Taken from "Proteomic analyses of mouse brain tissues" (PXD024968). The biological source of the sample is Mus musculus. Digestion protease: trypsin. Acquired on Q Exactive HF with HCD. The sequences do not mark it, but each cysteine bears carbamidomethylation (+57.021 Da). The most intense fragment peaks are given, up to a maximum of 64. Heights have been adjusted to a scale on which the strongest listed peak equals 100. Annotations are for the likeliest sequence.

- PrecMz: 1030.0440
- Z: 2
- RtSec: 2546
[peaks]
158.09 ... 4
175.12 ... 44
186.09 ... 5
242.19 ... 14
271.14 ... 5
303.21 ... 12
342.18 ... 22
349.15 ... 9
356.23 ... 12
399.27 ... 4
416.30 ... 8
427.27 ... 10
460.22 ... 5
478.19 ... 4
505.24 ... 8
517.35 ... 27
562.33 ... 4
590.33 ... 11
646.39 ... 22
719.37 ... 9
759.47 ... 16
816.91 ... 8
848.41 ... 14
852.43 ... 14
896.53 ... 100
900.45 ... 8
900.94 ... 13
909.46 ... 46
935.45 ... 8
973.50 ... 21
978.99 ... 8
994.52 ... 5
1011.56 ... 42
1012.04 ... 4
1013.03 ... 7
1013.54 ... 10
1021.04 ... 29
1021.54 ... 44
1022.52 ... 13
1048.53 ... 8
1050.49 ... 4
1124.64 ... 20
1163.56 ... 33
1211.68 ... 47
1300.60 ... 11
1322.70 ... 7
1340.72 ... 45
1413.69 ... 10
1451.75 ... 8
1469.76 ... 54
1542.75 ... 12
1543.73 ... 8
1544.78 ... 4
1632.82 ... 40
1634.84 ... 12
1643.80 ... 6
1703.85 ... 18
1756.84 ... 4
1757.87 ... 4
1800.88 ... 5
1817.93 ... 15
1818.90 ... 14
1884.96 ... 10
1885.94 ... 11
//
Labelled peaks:
m/z 158.09: y1-NH3
m/z 175.12: y1
m/z 186.09: internal NA
m/z 242.19: b2
m/z 303.21: y2
m/z 349.15: internal NAY
m/z 356.23: b3
m/z 399.27: y3-NH3
m/z 416.30: y3
m/z 427.27: b4
m/z 517.35: y4
m/z 562.33: a5
m/z 590.33: b5
m/z 646.39: y5
m/z 719.37: b6
m/z 759.47: y6
m/z 816.91: y13++
m/z 848.41: b7
m/z 852.43: y14++
m/z 896.53: y7
m/z 900.45: y15-H2O++
m/z 900.94: y15-NH3++
m/z 909.46: y15++
m/z 935.45: b8
m/z 973.50: y16++
m/z 994.52: y8-NH3
m/z 1011.56: y8
m/z 1021.04: parent-H2O++
m/z 1021.54: parent-NH3++
m/z 1048.53: b9
m/z 1124.64: y9
m/z 1163.56: b10
m/z 1211.68: y10
m/z 1300.60: b11
m/z 1322.70: y11-H2O
m/z 1340.72: y11
m/z 1413.69: b12
m/z 1451.75: y12-H2O
m/z 1469.76: y12
m/z 1542.75: b13
m/z 1632.82: y13
m/z 1643.80: b14
m/z 1703.85: y14
m/z 1800.88: y15-NH3
m/z 1884.96: b16
Assignment: IKNAYEESLDHLETLKR, probability 99%
Theoretical neutral mass: 2058.0746 Da | Error: -0.5 ppm | Share of listed intensity explained: 85% | Bond coverage: 16 of 16 | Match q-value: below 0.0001 | Protein's organism: Mus musculus | Measured neutral mass: 2058.073 Da | Residues whose order the peaks leave open: none